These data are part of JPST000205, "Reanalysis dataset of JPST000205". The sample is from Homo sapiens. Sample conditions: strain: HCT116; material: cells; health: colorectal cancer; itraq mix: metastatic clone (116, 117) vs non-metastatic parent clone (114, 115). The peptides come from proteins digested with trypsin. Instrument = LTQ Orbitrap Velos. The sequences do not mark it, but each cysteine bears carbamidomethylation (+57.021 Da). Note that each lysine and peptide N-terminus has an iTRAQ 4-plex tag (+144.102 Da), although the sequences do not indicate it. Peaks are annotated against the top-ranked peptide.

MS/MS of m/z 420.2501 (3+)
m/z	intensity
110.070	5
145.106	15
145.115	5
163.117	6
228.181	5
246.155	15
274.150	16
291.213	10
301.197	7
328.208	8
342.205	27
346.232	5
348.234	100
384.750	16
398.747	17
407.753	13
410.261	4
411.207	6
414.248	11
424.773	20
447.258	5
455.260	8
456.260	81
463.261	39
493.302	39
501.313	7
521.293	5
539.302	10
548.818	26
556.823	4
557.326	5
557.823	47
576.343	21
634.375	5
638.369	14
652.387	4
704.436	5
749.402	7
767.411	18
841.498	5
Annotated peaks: {"y1 +K": 291.213, "y2 +G": 348.234, "y3 +D": 463.261, "y4 +L": 576.343, "y5++ +K": 424.773, "y6++ +H": 493.302, "b1 +E": 274.150, "b2 +H": 411.207, "b3++ +K": 342.205, "b4++ +L": 398.747, "b5++ +D": 456.260, "b5-H2O++": 447.258, "a1": 246.155, "precursor-H2O+++": 414.248, "int. HK": 410.261, "int. KLD": 501.313, "int. HKLD": 638.369, "H immonium": 110.070}
Suggested sequence: EHKLDGK
Confidence: 90%
PTMs: only the fixed ones; Calculated monoisotopic mass: 1257.7407 Da; Share of listed intensity explained: 66%; Cleavages seen: 6 of 6; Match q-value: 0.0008; Protein match: Heterogeneous nuclear ribonucleoprotein D-like (HNRNPDL, O14979); Protein positions: 210-216